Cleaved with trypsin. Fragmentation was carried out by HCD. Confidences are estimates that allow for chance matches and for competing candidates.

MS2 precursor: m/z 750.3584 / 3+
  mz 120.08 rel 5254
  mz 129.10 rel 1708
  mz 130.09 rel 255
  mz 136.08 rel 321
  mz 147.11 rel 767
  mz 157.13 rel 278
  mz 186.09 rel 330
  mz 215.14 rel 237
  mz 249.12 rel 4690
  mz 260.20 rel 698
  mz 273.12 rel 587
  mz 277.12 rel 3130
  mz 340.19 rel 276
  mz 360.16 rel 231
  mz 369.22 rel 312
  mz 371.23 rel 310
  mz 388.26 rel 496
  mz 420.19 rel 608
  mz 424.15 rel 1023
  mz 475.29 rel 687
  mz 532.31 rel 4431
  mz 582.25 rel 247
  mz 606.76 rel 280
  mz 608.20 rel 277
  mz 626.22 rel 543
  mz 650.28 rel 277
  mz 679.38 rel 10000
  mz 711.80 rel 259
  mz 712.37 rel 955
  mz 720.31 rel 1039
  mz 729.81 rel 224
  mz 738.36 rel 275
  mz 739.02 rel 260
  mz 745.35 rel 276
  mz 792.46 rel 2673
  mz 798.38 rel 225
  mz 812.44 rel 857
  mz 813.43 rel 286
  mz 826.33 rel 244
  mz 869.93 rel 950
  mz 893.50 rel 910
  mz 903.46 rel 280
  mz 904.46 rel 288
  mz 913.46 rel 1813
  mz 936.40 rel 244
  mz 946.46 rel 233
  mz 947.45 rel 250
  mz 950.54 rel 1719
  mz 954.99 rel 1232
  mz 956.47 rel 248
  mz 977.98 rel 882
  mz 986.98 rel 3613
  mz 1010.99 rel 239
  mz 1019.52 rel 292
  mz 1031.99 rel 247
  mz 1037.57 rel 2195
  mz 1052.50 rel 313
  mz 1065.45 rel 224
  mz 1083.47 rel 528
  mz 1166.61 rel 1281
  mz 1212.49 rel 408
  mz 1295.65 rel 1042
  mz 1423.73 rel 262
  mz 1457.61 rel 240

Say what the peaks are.
147.11 -> y1 +K, 260.20 -> y2 +I, 388.26 -> y3 +Q, 475.29 -> y4 +S, 532.31 -> y5 +G, 679.38 -> y6 +F, 340.19 -> y6++, 792.46 -> y7 +I, 893.50 -> y8 +T, 950.54 -> y9 +G, 1037.57 -> y10 +S, 1166.61 -> y11 +E, 1295.65 -> y12 +E, 1423.73 -> y13 +K, 712.37 -> y13++, 812.44 -> y15++ +SL, 869.93 -> y16++ +D, 913.46 -> y17++ +S, 986.98 -> y18++ +M(+15.99), 277.12 -> b2 +FE, 424.15 -> b3 +M(+15.99), 626.22 -> b5 +SD, 826.33 -> b7 +SL, 1083.47 -> b9 +KE, 1212.49 -> b10 +E, 606.76 -> b10++, 650.28 -> b11++ +S, 1457.61 -> b13 +GT, 129.10 -> y1-H2O, 130.09 -> y1-NH3, 371.23 -> y3-NH3, 904.46 -> y17-H2O++, 954.99 -> y18-CH4SO++, 977.98 -> y18-H2O++, 360.16 -> b3-CH4SO, 608.20 -> b5-H2O, 936.40 -> b8-H2O, 1065.45 -> b9-H2O, 720.31 -> b13-H2O++, 249.12 -> a2, 215.14 -> int TI, 273.12 -> int GSQ, 420.19 -> int FGSQ, 120.08 -> F immonium

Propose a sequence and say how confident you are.
FEM(+15.99)SDSLKEESGTIFGSQIK, 99%

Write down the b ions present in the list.
b2, b3, b5, b7, b9, b10, b11 and b13.

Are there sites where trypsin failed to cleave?
Missed cleavages: 1; C-terminal to K8.